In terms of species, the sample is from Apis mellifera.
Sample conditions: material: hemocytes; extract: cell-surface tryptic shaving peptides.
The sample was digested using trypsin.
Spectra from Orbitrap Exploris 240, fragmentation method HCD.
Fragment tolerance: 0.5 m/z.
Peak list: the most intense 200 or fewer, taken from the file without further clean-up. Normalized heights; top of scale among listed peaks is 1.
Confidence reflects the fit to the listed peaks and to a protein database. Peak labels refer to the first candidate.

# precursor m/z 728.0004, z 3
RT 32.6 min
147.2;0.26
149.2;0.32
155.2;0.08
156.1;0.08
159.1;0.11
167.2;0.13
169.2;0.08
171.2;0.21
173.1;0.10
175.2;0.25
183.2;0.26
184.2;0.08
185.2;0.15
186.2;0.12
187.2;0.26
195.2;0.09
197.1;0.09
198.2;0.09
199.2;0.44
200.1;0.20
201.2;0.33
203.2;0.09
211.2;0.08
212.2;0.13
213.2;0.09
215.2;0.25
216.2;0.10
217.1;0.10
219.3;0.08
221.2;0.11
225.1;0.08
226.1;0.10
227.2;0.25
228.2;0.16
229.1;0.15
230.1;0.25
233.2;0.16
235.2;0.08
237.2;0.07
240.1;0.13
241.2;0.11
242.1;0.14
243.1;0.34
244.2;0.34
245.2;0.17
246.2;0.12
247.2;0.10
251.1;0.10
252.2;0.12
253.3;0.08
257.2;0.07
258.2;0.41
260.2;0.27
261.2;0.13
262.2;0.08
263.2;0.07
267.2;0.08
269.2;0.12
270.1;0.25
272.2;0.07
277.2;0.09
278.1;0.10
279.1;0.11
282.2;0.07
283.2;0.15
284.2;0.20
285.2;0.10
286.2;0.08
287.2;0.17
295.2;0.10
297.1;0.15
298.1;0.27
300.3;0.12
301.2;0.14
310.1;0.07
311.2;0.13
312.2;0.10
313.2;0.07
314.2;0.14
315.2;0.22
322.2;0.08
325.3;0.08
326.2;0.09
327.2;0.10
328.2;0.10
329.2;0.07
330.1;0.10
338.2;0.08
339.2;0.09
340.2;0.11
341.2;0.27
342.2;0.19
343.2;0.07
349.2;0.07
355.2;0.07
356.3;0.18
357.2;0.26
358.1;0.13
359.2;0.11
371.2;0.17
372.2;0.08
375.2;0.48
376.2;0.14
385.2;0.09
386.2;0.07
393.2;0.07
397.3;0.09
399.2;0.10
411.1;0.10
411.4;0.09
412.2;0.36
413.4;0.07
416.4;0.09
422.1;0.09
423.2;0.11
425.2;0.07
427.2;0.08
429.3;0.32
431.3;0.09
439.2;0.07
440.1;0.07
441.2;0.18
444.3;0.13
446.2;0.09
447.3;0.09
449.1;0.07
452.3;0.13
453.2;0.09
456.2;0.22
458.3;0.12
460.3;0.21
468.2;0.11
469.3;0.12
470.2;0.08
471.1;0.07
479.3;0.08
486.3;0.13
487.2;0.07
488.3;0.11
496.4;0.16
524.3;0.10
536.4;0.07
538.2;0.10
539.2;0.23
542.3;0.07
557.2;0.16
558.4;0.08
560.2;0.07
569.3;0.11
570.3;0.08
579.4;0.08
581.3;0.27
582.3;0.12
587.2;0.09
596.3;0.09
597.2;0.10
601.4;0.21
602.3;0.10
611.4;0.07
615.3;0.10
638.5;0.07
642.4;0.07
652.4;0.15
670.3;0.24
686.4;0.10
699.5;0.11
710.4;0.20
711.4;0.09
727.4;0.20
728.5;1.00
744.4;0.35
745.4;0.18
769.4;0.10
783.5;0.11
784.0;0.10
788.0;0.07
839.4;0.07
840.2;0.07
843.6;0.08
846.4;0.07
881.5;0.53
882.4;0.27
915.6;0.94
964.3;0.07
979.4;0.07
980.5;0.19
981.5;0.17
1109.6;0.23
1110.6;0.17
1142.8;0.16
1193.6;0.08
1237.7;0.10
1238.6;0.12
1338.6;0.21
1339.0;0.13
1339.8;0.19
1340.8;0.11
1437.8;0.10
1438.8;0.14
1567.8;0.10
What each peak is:
mz,ion
175.2,y1
242.1,b2-H2O
243.1,b2-NH3
260.2,b2
338.2,y2
357.2,b3-H2O
375.2,b3
376.2,b3 13C
452.3,y3
488.3,b4
581.3,y4
582.3,y4 13C
642.4,b11-H2O²⁺
744.4,y5
784.0,y12²⁺
881.5,y6
882.4,y6 13C
980.5,y7
1109.6,y8
1110.6,y8 13C
1237.7,y9
1338.6,y10
1437.8,y11
1438.8,b12
Top hit: MQDLQEVTQEVHYENYR
Posterior probability: 99%
Other candidates: none
Modifications: none | Calculated monoisotopic mass: 2180.9797 Da | Precursor mass error: -0.1 ppm | Backbone bonds with an ion: 15 of 16 | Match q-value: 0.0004 | Observed mass: 2180.979 Da | Specificity: one end was not made by the enzyme